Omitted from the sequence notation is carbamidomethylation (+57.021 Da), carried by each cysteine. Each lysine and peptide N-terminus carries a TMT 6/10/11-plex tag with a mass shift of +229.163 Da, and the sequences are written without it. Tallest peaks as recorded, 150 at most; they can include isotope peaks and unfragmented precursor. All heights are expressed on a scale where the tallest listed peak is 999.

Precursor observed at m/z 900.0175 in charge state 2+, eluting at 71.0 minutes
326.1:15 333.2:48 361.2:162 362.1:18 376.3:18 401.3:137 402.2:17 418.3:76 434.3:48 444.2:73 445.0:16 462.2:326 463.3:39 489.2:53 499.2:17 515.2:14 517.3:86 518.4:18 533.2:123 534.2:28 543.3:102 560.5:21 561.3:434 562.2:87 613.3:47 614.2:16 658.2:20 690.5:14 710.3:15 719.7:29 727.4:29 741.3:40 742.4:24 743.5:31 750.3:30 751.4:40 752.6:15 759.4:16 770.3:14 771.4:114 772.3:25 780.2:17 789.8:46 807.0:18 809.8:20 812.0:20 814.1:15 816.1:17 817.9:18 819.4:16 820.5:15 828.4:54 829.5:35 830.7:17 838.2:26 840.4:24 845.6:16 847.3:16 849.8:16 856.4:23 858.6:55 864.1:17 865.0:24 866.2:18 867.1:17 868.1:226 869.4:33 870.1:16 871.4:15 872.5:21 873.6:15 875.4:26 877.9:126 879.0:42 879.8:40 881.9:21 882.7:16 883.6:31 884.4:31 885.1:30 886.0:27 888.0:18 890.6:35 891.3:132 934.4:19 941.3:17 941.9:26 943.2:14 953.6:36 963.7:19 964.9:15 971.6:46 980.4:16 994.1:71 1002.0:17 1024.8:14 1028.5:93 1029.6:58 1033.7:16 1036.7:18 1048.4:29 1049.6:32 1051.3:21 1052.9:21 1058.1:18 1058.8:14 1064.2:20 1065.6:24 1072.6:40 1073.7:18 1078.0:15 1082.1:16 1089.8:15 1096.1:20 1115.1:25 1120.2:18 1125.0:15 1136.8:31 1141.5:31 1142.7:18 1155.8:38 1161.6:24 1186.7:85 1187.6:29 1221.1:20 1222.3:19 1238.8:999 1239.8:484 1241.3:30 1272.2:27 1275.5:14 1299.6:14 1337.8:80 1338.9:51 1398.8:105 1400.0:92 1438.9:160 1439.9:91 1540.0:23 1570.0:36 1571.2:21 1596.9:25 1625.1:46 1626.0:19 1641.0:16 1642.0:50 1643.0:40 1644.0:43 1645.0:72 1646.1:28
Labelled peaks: y11 = 1238.8, y11 13C = 1239.8, b3 = 561.3, b2 = 462.2, b1 = 361.2, y13 = 1438.9, y3 = 401.3, parent-H2O++ = 891.3, a3 = 533.2, b5 = 771.4, b11 = 1398.8, b3-H2O = 543.3, y9 = 1028.5, b11 13C = 1400.0, y13 13C = 1439.9, b3 13C = 562.2, b9 = 1186.7, y12 = 1337.8, b2-H2O = 444.2, y9 13C = 1029.6, b6 = 858.6, y7 = 828.4, y12 13C = 1338.9, a2 = 434.3, a1 = 333.2, y5 = 613.3, b7 = 971.6, b13 = 1625.1, b8 = 1072.6, b2 13C = 463.3, b7-H2O = 953.6, y7 13C = 829.5, a5 = 743.5, y6 = 727.4, b9 13C = 1187.6, b5 13C = 772.3, b6-H2O = 840.4, b13 13C = 1626.0, b8 13C = 1073.7, b1 13C = 362.1, y3 13C = 402.2, b2-H2O 13C = 445.0, y5 13C = 614.2
Possible sequences: {"MTVPISITNPDLLR": 0.99}
Precursor error: -1.2 ppm; Cleavages seen: 10 of 13; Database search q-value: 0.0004; Species: Homo sapiens; Precursor neutral mass: 1798.020 Da; Order not fixed by the main ion series: P4-I5, P10-D11

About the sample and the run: Sample organism: Homo sapiens. Experimental condition: material: cells (streptavidin-enriched proximity-labeled proteins); genotype: doxycycline-inducible AT1R-APEX overexpression; extract: biotin-streptavidin enrichment; method: TMT multiplexed labeling, Orbitrap. Digestion was done with trypsin. Ions fragmented via CID. Fragment masses are of low resolution, good to about 0.5 m/z.